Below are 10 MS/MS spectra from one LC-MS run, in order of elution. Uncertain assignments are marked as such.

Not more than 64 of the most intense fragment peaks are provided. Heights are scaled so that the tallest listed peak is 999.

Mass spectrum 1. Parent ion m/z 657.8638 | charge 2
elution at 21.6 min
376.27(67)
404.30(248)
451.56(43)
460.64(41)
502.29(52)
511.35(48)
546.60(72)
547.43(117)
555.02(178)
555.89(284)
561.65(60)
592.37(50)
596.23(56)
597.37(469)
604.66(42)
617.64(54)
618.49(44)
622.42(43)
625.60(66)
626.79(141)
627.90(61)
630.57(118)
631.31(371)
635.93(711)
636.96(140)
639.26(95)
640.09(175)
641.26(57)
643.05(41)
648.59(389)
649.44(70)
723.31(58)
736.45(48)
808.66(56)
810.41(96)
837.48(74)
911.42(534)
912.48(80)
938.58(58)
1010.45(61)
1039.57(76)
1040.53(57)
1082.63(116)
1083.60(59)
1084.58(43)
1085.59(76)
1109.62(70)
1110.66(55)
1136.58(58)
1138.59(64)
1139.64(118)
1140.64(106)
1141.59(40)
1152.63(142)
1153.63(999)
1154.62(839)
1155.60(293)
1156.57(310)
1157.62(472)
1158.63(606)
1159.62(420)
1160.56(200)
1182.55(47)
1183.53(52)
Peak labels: {"723.31": "y7", "810.41": "y8", "911.42": "y9", "404.30": "b1", "592.37": "b3", "736.45": "b5", "837.48": "b6", "938.58": "b7", "1039.57": "b8", "631.31": "b4-H2O", "376.27": "a1", "648.59": "precursor-H2O(2+)", "912.48": "y9 M+1", "1040.53": "b8 M+1"}
Proposed peptide: [TMTpro]-VTSGSTTTTR [very high]
Chemical formula: C47[13C]7H96N14[15N]2O21
Precursor neutral mass: 1313.713 Da

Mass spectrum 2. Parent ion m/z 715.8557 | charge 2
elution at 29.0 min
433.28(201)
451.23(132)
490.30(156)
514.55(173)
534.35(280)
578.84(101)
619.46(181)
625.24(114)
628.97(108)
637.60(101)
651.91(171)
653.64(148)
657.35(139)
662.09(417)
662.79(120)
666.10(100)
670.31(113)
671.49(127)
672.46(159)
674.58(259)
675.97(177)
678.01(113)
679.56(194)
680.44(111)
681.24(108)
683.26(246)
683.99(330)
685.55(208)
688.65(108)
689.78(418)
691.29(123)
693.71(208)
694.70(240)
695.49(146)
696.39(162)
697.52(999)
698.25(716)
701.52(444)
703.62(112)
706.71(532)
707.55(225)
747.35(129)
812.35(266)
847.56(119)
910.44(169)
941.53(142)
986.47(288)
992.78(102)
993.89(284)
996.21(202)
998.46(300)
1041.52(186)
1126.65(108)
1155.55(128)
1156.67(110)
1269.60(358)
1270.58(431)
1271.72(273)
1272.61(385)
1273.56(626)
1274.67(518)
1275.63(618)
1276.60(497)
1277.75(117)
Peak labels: {"683.99": "y5", "812.35": "y6", "941.53": "y7", "998.46": "y8", "433.28": "b1", "490.30": "b2", "619.46": "b3", "747.35": "b4", "910.44": "b5", "1041.52": "b6", "1155.55": "b7", "706.71": "precursor-H2O(2+)", "1156.67": "b7 M+1"}
Proposed peptide: [TMTpro]-QGEQYMNTR [high]
Chemical formula: C53[13C]7H96N16[15N]2O20S
Precursor neutral mass: 1429.697 Da

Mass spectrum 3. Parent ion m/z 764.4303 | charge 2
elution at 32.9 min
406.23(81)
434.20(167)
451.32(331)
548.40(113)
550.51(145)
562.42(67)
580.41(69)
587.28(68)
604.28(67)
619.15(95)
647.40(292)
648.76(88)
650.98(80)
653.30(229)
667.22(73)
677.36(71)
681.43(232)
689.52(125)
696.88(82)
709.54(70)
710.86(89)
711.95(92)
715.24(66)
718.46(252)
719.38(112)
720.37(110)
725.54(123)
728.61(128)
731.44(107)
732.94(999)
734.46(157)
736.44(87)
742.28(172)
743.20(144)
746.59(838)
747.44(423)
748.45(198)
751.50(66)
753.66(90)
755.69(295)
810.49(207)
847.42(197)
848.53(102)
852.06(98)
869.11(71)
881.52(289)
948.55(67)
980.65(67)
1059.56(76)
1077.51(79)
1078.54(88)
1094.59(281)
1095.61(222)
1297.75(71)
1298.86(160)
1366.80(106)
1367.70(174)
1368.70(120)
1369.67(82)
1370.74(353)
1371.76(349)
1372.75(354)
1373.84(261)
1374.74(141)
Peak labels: {"451.32": "y1", "580.41": "y2", "681.43": "y3", "810.49": "y4", "881.52": "y5", "980.65": "y6", "1094.59": "y7", "434.20": "b1", "548.40": "b2", "647.40": "b3", "718.46": "b4", "847.42": "b5", "948.55": "b6", "562.42": "y2-H2O", "1059.56": "b7-H2O", "406.23": "a1 or y4(2+)", "755.69": "precursor-H2O(2+)", "719.38": "b4 M+1", "848.53": "b5 M+1", "1095.61": "y7 M+1"}
Proposed peptide: [TMTpro]-ENVAETEK[TMTpro] [very high]
Chemical formula: C53[13C]14H112N12[15N]4O23
Precursor neutral mass: 1526.846 Da

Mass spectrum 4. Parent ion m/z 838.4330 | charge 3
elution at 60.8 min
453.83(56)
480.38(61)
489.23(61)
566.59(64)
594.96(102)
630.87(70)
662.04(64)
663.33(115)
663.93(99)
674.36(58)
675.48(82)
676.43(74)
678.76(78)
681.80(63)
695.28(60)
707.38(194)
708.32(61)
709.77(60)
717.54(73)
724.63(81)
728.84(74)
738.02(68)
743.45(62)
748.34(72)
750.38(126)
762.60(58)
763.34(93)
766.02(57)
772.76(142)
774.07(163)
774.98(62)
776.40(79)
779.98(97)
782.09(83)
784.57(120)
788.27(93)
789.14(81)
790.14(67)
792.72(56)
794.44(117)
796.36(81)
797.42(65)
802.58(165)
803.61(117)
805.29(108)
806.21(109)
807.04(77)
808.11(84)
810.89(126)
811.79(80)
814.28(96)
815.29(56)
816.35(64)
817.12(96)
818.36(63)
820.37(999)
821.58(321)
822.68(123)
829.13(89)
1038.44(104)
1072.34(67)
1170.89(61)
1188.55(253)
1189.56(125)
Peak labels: {"489.23": "y4", "763.34": "y14(2+)", "675.48": "b3", "594.96": "y11(2+) or b8(2+)", "663.33": "y12(2+) or b9(2+)", "1188.55": "b8 or y11"}
Proposed peptide: [TMTpro]-EQIVVDLSHPGVSEDDQVSR [high]
Chemical formula: C100[13C]7H174N28[15N]2O39
Precursor neutral mass: 2512.277 Da

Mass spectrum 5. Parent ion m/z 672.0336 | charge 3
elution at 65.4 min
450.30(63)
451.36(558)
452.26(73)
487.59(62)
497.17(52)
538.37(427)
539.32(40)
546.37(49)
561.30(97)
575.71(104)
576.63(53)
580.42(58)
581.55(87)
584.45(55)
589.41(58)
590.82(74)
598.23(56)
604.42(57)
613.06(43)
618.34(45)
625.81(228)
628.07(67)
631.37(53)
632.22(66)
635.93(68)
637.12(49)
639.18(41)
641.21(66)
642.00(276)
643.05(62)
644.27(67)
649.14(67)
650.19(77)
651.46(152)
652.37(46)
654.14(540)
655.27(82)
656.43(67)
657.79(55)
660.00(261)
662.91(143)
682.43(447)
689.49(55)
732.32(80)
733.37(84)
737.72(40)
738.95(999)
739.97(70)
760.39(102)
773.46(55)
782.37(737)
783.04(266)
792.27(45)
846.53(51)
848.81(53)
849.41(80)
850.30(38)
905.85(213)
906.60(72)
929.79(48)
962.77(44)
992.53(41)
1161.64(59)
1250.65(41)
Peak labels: {"451.36": "y1", "538.37": "y2", "651.46": "y3", "992.53": "b6", "561.30": "b7(2+)", "1250.65": "b8", "625.81": "b8(2+)", "682.43": "b9(2+)", "738.95": "b10(2+)", "782.37": "b11(2+)", "452.26": "y1 M+1", "539.32": "y2 M+1", "652.37": "y3 M+1"}
Proposed peptide: [TMTpro]-EEEQTAEEILSK[TMTpro] [very high]
Chemical formula: C74[13C]14H146N16[15N]4O32
Precursor neutral mass: 2013.079 Da

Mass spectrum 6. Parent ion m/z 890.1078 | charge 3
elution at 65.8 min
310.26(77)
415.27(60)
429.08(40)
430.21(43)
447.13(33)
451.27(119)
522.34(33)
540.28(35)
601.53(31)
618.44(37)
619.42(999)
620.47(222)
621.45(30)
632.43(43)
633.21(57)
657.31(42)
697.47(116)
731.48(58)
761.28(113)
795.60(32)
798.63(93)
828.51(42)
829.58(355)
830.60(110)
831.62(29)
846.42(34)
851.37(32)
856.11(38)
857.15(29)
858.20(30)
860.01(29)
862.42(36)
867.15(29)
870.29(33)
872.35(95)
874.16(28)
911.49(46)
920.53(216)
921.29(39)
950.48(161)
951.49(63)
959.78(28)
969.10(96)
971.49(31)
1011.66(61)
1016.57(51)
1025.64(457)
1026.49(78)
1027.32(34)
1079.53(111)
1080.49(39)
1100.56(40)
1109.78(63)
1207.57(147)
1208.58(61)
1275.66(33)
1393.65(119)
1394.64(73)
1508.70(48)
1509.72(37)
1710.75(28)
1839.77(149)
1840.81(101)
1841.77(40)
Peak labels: {"451.27": "y1", "522.34": "y2", "619.42": "y3", "310.26": "y3(2+)", "829.58": "y5", "415.27": "y5(2+)", "1275.66": "y9", "731.48": "y10(2+)", "795.60": "y11(2+)", "860.01": "y12(2+)", "851.37": "b5", "950.48": "b6", "1079.53": "b7", "1207.57": "b8", "1393.65": "b9", "697.47": "b9(2+)", "1508.70": "b10", "798.63": "b11(2+)", "1710.75": "b12", "856.11": "b12(2+)", "1839.77": "b13", "920.53": "b13(2+)", "969.10": "b14(2+)", "1025.64": "b15(2+)", "911.49": "b13-H2O(2+)", "1016.57": "b15-H2O(2+)", "1100.56": "b17-H2O(2+)", "620.47": "y3 M+1", "830.60": "y5 M+1", "951.49": "b6 M+1", "1080.49": "b7 M+1", "1208.58": "b8 M+1", "1394.64": "b9 M+1", "1509.72": "b10 M+1", "1840.81": "b13 M+1"}
Proposed peptide: [TMTpro]-AADC[Carbamidomethyl]EVEQWDSDEPIPAK[TMTpro] [very high]
Chemical formula: C103[13C]14H180N24[15N]4O40S
Precursor neutral mass: 2667.302 Da

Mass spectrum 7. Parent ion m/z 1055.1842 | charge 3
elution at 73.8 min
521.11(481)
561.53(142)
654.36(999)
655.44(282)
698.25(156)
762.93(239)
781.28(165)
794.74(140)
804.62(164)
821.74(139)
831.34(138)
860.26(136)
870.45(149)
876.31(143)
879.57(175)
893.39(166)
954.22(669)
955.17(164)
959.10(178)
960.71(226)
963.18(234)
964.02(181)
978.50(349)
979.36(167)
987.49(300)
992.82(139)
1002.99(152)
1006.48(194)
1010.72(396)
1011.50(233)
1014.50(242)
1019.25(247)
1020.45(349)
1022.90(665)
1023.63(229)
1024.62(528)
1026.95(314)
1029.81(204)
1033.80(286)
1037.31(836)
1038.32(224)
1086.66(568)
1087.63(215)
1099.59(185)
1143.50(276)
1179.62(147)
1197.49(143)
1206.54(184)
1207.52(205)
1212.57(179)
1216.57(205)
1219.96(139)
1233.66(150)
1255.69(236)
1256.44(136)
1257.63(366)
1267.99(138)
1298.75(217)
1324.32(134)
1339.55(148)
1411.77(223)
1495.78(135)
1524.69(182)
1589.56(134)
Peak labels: {"654.36": "y6", "978.50": "y9", "1179.62": "y11", "954.22": "y18(2+)", "1143.50": "y22(2+)", "1233.66": "y23(2+)", "698.25": "b3", "879.57": "b4", "1257.63": "b8", "1411.77": "b10", "992.82": "b15(2+)", "781.28": "b4-H3PO4", "870.45": "b14-H3PO4(2+)", "987.49": "b16-H3PO4(2+)", "762.93": "y14(2+) or b11(2+)", "1206.54": "b20-H3PO4(2+) or b19(2+)", "1524.69": "b11 or y14", "1022.90": "precursor-H3PO4(3+)", "655.44": "y6 M+1", "979.36": "y9 M+1"}
Proposed peptide: [TMTpro]-TYET[Phospho]PPPSPGLDPTFSNQPVPPDAVR [moderate] / [TMTpro]-TYETPPPS[Phospho]PGLDPTFSNQPVPPDAVR [very low]
These differ only in where the modification sits.
Precursor neutral mass: 3162.531 Da

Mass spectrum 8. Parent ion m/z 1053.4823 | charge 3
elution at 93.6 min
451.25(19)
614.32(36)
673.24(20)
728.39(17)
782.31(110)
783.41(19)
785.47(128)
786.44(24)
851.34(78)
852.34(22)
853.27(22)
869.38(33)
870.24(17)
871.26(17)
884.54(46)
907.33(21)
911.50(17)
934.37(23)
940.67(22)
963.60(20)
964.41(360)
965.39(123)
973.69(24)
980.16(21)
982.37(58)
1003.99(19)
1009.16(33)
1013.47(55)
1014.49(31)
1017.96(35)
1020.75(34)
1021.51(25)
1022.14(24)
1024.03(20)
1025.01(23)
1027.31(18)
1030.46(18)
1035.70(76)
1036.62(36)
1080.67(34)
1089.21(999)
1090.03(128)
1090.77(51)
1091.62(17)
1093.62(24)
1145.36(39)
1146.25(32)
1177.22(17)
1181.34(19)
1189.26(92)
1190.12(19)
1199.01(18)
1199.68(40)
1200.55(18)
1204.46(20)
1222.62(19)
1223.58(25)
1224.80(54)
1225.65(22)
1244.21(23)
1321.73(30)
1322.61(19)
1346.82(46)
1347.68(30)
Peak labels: {"614.32": "y2", "785.47": "y4", "884.54": "y5", "1199.68": "y7", "940.67": "y13(2+)", "1089.21": "y16(2+)", "1189.26": "y18(2+)", "1224.80": "y19(2+)", "782.31": "b7", "869.38": "b8", "982.37": "b9", "851.34": "b8-H2O", "964.41": "b9-H2O", "783.41": "b7 M+1", "786.44": "y4 M+1", "852.34": "b8-H2O M+1", "870.24": "b8 M+1", "965.39": "b9-H2O M+1", "1200.55": "y7 M+1"}
Proposed peptide: [Acetyl]-SSSYDEASLAPEETTDSFWEVGNYK[TMTpro] [very high]
Chemical formula: C133[13C]7H201N29[15N]2O52
Precursor neutral mass: 3157.425 Da

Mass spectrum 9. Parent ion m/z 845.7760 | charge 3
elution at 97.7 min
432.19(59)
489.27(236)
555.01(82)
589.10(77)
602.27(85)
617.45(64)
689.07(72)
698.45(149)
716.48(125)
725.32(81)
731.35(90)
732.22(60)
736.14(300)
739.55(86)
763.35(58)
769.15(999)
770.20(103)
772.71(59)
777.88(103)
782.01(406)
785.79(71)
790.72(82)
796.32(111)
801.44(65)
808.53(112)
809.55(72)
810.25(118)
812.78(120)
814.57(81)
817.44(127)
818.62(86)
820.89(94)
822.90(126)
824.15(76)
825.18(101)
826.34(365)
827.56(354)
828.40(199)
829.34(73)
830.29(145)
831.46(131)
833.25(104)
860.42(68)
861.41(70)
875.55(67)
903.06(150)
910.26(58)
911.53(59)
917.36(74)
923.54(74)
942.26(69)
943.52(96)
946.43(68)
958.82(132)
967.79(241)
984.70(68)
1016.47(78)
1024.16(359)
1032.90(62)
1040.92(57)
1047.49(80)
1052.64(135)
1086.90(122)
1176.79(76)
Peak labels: {"432.19": "y3", "602.27": "y5", "731.35": "y6", "860.42": "y7", "1176.79": "b8", "725.32": "b11(2+)", "782.01": "b12(2+)", "903.06": "b14(2+)", "967.79": "b15(2+)", "1052.64": "b17(2+)", "716.48": "b11-H2O(2+)", "489.27": "y4 or b2", "1024.16": "y18(2+) or b16(2+)"}
Proposed peptide: [TMTpro]-IATETDQIGSEIIEELGEQR [high]
Chemical formula: C101[13C]7H180N26[15N]2O41
Precursor neutral mass: 2534.306 Da

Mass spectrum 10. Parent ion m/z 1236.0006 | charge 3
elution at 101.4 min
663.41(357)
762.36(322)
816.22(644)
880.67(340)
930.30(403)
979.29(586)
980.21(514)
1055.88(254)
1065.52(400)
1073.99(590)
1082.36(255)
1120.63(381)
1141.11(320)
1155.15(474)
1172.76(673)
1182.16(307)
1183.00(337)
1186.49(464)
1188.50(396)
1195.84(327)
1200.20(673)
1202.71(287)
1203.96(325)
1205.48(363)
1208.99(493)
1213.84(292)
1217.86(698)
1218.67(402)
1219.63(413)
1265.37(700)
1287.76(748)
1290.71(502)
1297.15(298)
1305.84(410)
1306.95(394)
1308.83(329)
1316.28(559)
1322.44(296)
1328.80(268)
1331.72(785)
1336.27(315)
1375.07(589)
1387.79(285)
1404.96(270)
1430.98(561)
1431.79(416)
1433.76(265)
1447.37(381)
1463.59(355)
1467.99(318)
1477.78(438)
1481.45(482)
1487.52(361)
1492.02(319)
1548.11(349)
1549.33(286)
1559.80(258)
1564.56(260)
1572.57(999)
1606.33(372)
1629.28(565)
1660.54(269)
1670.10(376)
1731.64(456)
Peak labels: {"663.41": "y3", "762.36": "y4", "1120.63": "y8", "1217.86": "y9", "1433.76": "y11", "1073.99": "y18(2+)", "1188.50": "y20(2+)", "1331.72": "b10", "1559.80": "b12", "930.30": "b15(2+)"}
Proposed peptide: [TMTpro]-ASSEAPEELIVEAEVVDAEESPSATVVVIK[TMTpro] [high]
Chemical formula: C150[13C]14H271N33[15N]4O58
Precursor neutral mass: 3704.980 Da

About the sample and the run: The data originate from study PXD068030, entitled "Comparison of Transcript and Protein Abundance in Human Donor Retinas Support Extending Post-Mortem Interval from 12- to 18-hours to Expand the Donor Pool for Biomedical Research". In terms of species, the sample is from Homo sapiens. The sample: material: retina (macular punch inferior to fovea); mixed in multiplex: post-mortem interval 12 h and 18 h, 7 donors; fraction: high pH fraction 17% acetonitrile. Proteolysis: trypsin. Instrument used: Orbitrap Eclipse. Fragmentation used: CID. Fragment m/z values are accurate only to about 0.5.